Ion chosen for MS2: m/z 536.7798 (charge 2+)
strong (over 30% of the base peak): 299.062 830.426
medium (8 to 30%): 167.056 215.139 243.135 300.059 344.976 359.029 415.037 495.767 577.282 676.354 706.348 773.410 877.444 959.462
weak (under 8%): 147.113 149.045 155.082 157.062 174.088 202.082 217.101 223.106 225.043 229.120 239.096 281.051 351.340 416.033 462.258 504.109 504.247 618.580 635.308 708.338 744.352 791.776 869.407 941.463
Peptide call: IEGPVDSEVK
Est. probability: 0.99
Other possibilities: none
Calculated mass: 1071.5448 Da
Precursor mass error: +0.2 ppm
Bond coverage: 7 of 9
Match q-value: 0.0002
Residues whose order the peaks leave open: S7-V9
Fragment assignments:
147.11  y1
462.26  y4
577.28  y5
676.35  y6
773.41  y7
830.43  y8
959.46  y9
243.14  b2
941.46  y9-H2O
215.14  a2

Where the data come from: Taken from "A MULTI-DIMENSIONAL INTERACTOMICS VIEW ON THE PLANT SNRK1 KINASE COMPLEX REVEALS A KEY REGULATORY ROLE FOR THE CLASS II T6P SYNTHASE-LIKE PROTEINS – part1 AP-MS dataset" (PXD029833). Organism(s): Arabidopsis thaliana. Enzyme: trypsin.